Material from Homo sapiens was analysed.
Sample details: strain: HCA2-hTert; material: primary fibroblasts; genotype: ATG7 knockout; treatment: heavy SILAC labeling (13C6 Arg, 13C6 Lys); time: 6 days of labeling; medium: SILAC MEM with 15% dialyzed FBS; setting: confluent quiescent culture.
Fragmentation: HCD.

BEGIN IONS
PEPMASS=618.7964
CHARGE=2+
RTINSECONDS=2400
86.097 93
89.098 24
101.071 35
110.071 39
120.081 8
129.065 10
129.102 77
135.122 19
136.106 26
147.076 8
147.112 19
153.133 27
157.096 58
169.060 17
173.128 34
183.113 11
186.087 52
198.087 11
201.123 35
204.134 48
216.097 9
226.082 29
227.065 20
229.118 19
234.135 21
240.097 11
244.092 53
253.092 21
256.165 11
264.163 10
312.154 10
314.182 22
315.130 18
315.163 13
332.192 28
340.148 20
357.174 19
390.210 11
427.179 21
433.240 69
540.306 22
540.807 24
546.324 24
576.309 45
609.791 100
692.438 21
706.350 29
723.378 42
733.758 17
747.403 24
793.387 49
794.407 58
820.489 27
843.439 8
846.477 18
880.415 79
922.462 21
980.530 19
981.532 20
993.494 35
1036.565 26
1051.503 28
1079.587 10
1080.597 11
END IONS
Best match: QDLSSC(cam)ITQGK (prob. 99%)
Mods: carbamidomethylation on C6; Monoisotopic mass: 1235.5816 Da; Share of listed intensity explained: 57%; Backbone bonds with an ion: 9 of 10; Protein: Protein PML (PML, P29590); Location: 384-394; Organism: Homo sapiens
Peak annotations:
y1: 147.112
y2: 204.134
y3: 332.192
y4: 433.240
y5: 546.324
y6: 706.350
y7: 793.387
y8: 880.415
y9: 993.494
b2: 244.092
b3: 357.174
y1-H2O: 129.102
y3-H2O: 314.182
y3-NH3: 315.163
b2-H2O: 226.082
b2-NH3: 227.065
b3-NH3: 340.148
b4-NH3: 427.179
a1: 101.071
a2: 216.097
precursor-H2O++: 609.791
internal-LS-CO: 173.128
internal-LS-H2O: 183.113
internal-QG: 186.087
internal-LS: 201.123
internal-DL: 229.118
imm L/I: 86.097